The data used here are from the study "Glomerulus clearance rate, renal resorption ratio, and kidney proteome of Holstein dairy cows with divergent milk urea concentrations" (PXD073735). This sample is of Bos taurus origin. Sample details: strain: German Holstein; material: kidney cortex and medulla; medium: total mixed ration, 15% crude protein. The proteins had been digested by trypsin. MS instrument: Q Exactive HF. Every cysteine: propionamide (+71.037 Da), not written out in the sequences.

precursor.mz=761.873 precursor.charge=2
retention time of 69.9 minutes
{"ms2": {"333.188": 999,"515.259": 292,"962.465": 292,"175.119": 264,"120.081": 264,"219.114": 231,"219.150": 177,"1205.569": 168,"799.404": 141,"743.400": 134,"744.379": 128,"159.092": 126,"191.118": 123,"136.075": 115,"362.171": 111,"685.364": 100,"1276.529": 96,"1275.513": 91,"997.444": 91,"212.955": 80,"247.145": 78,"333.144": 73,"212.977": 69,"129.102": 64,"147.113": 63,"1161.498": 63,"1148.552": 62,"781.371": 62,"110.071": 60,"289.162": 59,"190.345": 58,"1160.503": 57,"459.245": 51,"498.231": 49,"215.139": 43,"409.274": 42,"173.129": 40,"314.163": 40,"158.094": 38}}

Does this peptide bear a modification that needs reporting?
No, none to report.

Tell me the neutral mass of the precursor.
1521.731 Da, calculated as (m/z − 1.00728) × 2.

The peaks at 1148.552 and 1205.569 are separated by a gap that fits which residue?
For a gap of 57.017, the match is glycine (G), with residue mass 57.021.

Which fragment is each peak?
y1 +R at 175.119 | y2 +N at 289.162 | y4 +PE at 515.259 | y6 +GL at 685.364 | y7 +N at 799.404 | y8 +Y at 962.465 | y9 +W at 1148.552 | y10 +G at 1205.569 | b2 +AF at 219.114 | y1-17 at 158.094 | y4-17 at 498.231 | a2 at 191.118 | int FV-28 at 219.150 | int FV at 247.145 | imm F at 120.081 | imm Y at 136.075 | imm W at 159.092

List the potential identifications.
- AFVGWYNGLPENR - 99%

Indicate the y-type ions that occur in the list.
y1, y2, y4, y6, y7, y8, y9 and y10.

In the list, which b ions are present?
b2.